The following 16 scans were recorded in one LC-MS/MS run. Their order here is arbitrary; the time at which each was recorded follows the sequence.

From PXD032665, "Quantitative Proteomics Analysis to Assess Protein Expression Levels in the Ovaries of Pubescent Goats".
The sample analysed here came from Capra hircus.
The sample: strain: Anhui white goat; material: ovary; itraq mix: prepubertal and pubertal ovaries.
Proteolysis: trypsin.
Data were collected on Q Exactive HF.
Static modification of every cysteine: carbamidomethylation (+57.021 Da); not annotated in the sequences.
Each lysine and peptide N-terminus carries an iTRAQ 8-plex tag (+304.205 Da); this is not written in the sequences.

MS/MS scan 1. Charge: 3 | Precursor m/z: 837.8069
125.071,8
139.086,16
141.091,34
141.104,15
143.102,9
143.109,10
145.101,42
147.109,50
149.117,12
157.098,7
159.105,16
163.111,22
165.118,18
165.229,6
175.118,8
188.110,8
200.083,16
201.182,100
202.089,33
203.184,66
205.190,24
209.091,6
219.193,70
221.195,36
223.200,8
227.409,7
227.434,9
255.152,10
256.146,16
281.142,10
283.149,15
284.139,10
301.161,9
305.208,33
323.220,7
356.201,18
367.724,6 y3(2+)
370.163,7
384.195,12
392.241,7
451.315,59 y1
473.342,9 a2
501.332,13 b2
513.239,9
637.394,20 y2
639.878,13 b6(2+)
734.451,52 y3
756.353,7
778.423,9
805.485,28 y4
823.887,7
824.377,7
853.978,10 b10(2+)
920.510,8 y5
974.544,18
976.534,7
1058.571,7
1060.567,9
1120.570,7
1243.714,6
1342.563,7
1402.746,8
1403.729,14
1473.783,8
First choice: PVTEKDLAEDAPWK
Confidence: near certain
RT: 42.1 min

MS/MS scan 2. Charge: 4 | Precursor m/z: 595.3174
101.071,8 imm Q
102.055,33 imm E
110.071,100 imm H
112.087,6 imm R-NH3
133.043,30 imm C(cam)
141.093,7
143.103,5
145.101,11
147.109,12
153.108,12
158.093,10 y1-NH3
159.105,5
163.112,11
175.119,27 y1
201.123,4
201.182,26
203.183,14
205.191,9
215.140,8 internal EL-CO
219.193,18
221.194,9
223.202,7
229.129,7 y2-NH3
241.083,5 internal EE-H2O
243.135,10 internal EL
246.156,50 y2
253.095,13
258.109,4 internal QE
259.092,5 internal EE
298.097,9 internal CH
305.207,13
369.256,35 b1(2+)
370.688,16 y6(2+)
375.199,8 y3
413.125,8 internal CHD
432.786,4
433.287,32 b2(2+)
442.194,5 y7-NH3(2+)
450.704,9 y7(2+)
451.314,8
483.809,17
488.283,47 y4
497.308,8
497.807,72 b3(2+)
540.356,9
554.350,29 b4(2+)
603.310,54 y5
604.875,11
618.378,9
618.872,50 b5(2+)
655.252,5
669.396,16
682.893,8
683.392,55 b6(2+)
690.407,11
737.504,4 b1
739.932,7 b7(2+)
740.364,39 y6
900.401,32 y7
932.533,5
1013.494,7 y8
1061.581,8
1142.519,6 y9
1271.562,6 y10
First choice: KQELEEICHDLEAR
Confidence: near certain
RT: 45.4 min

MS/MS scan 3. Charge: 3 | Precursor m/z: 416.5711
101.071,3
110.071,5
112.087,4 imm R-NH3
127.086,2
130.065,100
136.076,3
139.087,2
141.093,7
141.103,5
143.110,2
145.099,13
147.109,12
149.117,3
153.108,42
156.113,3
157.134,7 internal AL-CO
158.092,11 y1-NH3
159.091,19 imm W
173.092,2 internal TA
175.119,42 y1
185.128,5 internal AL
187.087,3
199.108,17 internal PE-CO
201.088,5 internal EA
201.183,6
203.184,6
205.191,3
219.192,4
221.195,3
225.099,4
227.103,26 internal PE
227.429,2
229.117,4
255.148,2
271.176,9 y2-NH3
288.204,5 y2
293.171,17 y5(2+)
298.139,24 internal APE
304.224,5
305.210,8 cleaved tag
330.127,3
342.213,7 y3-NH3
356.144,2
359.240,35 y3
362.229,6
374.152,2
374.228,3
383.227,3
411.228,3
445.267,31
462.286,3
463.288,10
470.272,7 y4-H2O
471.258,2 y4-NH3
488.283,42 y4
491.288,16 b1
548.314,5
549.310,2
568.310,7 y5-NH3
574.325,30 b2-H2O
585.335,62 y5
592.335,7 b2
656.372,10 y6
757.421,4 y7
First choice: WTAPEALR
Confidence: near certain
RT: 38.7 min

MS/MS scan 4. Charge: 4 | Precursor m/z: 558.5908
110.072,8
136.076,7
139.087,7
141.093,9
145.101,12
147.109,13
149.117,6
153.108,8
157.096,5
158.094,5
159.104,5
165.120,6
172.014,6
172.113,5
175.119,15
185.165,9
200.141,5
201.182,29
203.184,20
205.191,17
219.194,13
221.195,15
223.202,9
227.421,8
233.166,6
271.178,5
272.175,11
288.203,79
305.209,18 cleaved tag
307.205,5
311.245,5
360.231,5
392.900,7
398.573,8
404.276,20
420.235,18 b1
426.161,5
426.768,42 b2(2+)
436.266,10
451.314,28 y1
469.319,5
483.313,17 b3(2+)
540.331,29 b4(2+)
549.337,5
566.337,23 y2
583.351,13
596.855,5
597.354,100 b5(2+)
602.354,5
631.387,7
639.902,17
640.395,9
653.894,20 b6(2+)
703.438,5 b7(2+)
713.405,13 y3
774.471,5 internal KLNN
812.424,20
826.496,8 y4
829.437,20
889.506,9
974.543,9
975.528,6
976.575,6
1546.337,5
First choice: DKLNNLVLFDK
Confidence: near certain
RT: 45.6 min

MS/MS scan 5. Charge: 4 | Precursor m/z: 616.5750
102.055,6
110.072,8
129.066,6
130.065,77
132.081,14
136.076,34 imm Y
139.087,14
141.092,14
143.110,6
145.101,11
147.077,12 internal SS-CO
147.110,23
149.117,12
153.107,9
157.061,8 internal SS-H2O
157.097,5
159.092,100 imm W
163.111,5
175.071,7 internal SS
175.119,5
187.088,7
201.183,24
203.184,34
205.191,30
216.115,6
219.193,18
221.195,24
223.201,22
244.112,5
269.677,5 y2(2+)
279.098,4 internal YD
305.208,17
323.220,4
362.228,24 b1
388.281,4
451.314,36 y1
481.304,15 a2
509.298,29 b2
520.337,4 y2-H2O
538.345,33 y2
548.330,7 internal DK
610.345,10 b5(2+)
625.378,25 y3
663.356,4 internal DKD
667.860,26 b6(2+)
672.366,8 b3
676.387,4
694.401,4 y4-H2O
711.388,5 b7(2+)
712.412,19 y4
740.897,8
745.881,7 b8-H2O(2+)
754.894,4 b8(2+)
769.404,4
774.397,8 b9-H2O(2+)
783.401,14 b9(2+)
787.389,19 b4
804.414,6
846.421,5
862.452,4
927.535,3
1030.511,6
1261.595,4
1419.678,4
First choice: GFYDKDSSGWSSSK
Confidence: near certain
RT: 33.4 min

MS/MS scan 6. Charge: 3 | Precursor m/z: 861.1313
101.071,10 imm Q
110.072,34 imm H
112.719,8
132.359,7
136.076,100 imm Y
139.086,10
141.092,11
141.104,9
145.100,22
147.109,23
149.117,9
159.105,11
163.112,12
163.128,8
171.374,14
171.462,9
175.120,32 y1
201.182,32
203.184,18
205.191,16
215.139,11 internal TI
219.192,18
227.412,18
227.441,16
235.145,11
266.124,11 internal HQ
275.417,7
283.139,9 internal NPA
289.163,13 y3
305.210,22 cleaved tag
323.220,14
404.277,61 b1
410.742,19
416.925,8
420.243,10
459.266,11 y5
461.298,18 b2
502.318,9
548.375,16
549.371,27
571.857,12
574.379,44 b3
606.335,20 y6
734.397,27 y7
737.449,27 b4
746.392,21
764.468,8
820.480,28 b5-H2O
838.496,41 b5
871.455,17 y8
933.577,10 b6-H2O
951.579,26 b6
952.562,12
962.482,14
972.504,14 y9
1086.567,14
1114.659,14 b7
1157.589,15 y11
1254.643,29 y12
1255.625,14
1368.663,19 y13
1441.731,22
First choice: VGLYTIYVNPANTHQFAVGGR
Confidence: near certain
RT: 49.7 min

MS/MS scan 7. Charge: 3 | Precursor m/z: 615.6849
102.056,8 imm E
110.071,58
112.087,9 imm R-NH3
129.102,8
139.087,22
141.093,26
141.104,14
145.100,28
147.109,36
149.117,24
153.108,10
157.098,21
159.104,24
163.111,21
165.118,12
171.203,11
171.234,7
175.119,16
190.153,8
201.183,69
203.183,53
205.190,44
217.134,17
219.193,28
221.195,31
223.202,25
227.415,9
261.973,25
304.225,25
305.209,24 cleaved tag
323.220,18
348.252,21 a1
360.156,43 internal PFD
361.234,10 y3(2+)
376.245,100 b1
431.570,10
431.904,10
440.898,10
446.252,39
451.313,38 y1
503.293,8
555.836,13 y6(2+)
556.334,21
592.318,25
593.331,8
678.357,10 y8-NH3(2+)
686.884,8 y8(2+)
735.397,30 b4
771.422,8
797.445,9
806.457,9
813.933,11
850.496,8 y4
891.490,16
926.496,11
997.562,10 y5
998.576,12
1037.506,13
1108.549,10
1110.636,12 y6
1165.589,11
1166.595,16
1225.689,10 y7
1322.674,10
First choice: APFDLFENRK
Confidence: near certain
RT: 44.3 min

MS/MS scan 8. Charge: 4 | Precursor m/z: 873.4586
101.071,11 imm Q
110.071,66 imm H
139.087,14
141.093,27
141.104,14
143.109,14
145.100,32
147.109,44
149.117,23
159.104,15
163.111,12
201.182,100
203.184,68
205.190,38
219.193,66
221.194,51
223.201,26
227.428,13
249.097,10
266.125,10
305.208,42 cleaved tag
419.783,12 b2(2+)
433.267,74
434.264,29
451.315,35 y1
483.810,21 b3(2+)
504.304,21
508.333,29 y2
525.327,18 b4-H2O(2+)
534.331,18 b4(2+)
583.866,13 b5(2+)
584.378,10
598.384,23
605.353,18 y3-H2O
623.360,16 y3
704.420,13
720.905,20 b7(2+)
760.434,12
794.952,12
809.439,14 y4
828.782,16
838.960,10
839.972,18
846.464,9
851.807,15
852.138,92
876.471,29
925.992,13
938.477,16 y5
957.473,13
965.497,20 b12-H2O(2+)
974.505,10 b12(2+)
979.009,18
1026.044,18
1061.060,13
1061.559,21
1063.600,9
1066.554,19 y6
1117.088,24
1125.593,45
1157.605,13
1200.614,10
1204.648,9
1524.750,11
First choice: KTQTVCNFTDGSLVQHQEWDGK
Confidence: near certain
RT: 38.9 min

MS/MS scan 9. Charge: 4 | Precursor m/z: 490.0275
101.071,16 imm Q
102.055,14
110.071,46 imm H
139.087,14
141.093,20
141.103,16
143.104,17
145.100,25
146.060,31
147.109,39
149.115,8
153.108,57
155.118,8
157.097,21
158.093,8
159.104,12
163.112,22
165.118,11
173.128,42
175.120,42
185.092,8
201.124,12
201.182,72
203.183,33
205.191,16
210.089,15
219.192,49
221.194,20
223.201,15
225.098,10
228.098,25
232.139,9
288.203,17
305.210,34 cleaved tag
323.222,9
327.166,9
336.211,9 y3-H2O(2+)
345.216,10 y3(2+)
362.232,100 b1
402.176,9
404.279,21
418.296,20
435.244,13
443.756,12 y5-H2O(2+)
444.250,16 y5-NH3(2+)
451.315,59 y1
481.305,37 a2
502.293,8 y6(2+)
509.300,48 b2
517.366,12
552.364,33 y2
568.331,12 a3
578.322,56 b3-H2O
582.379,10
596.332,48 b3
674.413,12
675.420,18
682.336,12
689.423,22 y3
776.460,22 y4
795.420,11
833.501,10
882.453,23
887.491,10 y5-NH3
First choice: GFSLGSTVQSHTK
Confidence: near certain
RT: 33.6 min

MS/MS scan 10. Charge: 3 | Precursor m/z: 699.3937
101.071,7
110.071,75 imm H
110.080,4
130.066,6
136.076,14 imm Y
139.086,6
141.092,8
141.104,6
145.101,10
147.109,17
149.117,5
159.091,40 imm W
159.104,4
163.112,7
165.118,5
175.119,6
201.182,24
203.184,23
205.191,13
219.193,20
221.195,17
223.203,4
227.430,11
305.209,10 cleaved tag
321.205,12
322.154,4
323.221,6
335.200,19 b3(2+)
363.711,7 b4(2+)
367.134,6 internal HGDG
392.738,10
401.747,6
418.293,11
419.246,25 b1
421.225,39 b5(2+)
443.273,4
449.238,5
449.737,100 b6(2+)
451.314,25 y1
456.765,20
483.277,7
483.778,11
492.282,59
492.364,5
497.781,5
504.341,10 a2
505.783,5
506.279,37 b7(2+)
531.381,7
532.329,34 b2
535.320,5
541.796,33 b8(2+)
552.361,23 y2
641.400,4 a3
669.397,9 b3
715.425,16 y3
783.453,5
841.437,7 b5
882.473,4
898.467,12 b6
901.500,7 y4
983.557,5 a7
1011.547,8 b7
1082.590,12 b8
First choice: NLHGDGLAIWYTK
Confidence: near certain
RT: 43.5 min

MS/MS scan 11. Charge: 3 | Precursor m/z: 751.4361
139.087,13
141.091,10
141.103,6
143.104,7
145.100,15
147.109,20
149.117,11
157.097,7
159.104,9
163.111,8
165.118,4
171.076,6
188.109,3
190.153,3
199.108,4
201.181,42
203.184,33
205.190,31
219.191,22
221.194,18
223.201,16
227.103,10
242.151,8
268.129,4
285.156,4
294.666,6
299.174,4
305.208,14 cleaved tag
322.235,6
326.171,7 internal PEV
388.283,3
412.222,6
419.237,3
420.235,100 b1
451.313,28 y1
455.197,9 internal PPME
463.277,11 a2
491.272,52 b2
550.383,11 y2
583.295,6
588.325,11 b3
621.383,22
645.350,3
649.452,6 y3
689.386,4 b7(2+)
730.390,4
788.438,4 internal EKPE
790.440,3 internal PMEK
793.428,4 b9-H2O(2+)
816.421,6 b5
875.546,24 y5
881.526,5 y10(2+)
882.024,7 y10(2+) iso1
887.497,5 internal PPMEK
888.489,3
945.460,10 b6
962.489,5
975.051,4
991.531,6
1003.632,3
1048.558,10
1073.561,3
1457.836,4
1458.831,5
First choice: DAPPMEKPEVVK
Confidence: near certain
RT: 33.8 min

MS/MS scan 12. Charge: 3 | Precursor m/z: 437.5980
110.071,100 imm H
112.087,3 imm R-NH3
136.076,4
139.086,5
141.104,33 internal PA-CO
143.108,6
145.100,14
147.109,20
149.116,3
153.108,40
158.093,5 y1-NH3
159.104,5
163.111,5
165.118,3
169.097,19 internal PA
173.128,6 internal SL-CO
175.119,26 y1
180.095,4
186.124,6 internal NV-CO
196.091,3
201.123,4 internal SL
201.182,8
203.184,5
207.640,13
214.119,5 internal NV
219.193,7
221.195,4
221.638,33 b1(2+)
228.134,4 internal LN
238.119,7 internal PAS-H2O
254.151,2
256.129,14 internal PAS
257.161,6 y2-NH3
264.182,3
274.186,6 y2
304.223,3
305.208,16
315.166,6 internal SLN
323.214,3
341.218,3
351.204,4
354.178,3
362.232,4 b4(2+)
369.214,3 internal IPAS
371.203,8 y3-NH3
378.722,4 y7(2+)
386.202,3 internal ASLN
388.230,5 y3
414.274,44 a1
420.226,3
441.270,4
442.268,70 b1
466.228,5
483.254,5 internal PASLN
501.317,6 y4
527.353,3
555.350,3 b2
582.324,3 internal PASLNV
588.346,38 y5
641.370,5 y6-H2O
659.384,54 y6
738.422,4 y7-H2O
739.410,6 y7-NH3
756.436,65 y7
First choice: HIPASLNVR
Confidence: near certain
RT: 32.1 min

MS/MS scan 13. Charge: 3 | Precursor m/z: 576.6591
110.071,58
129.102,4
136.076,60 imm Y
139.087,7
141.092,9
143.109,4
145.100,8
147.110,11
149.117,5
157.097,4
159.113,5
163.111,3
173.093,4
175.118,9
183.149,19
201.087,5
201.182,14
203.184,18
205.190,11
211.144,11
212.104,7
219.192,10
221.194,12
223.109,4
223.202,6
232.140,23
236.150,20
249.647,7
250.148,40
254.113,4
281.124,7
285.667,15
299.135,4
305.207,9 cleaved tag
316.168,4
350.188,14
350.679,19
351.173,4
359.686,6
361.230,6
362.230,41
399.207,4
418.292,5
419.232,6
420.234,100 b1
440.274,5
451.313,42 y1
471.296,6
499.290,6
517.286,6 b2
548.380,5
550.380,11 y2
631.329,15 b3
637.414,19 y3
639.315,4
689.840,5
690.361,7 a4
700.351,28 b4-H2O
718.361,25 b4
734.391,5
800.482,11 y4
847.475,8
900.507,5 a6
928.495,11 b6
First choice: DPNSPLYSVK
Confidence: near certain
RT: 35.9 min

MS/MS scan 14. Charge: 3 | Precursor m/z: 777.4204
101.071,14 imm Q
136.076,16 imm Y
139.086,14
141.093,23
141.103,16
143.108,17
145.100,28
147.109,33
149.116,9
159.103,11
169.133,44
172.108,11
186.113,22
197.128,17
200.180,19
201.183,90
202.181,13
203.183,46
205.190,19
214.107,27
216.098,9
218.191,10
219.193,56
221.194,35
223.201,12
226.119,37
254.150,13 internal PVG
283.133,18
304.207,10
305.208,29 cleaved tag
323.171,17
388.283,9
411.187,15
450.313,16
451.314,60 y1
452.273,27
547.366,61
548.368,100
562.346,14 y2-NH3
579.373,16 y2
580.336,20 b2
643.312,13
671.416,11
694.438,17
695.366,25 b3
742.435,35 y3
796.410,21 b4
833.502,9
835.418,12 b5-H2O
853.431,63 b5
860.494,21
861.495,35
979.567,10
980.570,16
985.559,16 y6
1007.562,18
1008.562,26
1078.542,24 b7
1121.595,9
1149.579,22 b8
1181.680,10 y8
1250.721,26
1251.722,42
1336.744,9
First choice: FQDTGPQAPVGSVYQK
Confidence: near certain
RT: 39.0 min

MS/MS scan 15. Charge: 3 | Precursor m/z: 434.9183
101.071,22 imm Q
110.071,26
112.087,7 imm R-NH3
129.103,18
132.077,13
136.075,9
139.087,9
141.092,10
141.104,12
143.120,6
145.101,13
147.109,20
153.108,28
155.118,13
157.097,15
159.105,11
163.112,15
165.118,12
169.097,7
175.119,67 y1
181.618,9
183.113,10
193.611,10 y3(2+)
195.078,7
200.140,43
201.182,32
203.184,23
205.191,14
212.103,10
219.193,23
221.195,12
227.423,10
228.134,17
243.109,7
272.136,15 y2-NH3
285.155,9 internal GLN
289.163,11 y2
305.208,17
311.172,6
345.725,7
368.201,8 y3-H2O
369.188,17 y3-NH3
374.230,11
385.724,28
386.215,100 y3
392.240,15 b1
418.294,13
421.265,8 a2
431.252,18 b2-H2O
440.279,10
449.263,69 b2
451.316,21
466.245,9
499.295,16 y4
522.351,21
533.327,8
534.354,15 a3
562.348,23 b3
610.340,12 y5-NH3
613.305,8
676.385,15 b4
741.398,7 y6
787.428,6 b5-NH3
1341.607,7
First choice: SGLNQIPNR
Confidence: near certain
RT: 28.1 min

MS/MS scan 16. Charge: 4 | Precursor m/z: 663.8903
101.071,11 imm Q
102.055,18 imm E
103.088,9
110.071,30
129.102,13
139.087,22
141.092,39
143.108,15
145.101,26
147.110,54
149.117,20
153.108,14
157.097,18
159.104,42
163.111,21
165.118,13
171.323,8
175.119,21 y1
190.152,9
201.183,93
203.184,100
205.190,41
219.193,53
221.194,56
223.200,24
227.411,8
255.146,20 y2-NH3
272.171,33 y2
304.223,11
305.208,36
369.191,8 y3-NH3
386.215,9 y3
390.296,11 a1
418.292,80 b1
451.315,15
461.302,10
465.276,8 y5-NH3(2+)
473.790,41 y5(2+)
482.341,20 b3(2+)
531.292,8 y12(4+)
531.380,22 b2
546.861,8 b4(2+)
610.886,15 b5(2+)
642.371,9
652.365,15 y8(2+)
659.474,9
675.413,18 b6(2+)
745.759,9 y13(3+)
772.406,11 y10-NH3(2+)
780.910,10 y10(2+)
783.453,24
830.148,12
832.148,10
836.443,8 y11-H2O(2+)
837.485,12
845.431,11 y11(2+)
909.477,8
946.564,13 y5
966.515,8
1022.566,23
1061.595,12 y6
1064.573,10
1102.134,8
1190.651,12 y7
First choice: LLKEQEIEDQKNPR
Confidence: near certain
RT: 33.1 min